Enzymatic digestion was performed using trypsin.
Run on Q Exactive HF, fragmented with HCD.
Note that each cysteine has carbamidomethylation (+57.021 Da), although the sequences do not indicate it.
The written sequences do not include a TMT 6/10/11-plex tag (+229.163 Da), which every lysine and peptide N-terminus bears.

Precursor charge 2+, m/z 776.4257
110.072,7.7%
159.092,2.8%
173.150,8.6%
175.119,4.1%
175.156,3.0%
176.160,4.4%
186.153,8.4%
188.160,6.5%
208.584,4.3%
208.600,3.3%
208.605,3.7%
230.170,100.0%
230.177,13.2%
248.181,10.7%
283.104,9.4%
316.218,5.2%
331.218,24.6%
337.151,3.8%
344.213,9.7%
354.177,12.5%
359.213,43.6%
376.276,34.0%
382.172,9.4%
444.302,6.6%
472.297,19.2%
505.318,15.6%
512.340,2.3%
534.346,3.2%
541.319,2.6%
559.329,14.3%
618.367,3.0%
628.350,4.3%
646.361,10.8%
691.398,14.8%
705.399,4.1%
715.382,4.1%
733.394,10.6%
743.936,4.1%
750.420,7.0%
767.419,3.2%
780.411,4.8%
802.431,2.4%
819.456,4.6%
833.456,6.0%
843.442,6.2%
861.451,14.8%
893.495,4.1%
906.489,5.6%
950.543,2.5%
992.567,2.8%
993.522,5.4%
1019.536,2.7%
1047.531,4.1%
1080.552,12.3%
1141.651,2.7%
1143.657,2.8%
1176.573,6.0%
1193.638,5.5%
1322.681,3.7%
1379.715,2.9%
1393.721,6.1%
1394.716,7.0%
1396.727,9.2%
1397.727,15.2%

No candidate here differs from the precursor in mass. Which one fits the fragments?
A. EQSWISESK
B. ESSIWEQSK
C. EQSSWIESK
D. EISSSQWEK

Option: D; peptide: EISSSQWEK. Looking at matched b and y ions, we get 4 for A, 6 for B, 4 for C and 16 for D.

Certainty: 99%
Fragment assignments: tag ion = 230.17, b1 = 359.21, y1 = 376.28, a1 = 331.22, b2 = 472.30, y2 = 505.32, b6 = 861.45, y3 = 691.40, b3 = 559.33, y7 = 1080.55, b4 = 646.36, b5 = 733.39, a2 = 444.30, b6-H2O = 843.44, b8 = 1176.57, a6 = 833.46, y5 = 906.49, y8 = 1193.64, y6 = 993.52, y4 = 819.46, b4-H2O = 628.35, b7 = 1047.53, a5 = 705.40, b5-H2O = 715.38, p-H2O(2+) = 767.42, a4 = 618.37, imm(W) = 159.09, a7 = 1019.54, b3-H2O = 541.32, y4-NH3 = 802.43